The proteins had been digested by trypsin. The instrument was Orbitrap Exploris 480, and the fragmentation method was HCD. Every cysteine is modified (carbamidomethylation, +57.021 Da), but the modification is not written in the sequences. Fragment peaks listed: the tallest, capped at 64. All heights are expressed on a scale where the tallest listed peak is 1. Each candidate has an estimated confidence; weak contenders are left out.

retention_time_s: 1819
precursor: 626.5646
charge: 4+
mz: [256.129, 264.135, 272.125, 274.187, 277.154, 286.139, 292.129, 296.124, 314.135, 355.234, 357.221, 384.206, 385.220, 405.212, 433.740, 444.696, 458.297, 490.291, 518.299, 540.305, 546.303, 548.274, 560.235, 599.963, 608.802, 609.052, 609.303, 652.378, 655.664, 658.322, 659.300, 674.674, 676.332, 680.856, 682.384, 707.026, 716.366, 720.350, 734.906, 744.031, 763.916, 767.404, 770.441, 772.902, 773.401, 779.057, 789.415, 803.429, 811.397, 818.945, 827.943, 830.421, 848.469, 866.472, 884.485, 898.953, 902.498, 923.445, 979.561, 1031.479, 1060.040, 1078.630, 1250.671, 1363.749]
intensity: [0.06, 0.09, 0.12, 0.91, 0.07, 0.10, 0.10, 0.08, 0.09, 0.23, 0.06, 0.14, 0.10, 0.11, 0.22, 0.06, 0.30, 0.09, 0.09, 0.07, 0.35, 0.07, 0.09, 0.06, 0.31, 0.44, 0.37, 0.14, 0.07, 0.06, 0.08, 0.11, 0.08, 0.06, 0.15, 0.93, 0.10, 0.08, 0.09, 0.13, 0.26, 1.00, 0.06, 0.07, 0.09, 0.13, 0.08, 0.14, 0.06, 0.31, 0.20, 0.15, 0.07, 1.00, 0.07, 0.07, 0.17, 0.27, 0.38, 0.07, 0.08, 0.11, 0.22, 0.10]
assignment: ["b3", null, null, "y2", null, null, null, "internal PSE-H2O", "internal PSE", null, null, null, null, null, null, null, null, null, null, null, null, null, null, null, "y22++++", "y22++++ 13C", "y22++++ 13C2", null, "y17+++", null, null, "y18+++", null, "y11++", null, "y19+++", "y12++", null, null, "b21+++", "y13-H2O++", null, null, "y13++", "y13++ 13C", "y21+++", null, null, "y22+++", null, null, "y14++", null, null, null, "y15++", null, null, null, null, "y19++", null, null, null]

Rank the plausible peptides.
  APSEPGPAHDLAMALLEREEDVR	confident
Likely co-fragmented peptide: LLQYLGDVIVNGHPTIK (3+), giving 355.234 [b3] | 458.297 [y4] | 518.299 [b4] | 652.378 [y6] | 803.429 [b7] | 902.498 [b8]